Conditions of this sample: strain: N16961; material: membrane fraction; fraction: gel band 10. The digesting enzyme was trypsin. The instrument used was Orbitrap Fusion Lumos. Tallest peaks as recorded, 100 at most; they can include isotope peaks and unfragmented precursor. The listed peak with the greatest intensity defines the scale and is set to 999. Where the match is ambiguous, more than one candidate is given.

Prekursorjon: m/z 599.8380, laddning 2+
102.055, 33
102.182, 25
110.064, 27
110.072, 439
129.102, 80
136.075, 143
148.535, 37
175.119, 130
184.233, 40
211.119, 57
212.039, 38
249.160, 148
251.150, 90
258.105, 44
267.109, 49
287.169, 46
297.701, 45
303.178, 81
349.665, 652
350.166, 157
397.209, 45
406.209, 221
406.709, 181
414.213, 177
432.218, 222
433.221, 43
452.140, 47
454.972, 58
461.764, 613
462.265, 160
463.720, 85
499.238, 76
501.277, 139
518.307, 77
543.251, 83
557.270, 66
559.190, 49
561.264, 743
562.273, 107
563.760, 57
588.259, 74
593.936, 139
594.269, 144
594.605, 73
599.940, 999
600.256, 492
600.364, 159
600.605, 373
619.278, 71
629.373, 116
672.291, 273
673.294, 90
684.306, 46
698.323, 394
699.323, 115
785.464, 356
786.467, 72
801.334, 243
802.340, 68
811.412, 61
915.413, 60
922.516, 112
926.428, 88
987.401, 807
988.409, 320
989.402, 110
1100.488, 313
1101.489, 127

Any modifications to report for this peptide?
Modifications to report: none.

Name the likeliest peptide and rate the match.
YLHGVKPGATR (99%)

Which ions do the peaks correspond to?
110.072 is H immonium; 136.075 is Y immonium; 175.119 is y1; 249.160 is a2; 414.213 is b3; 461.764 is y9^2; 462.265 is y9^2 iso1; 501.277 is y5; 518.307 is y10^2; 629.373 is y6; 785.464 is y8; 786.467 is y8 iso1; 922.516 is y9

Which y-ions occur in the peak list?
y1, y5, y6, y8, y9 and y10.

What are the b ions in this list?
b3.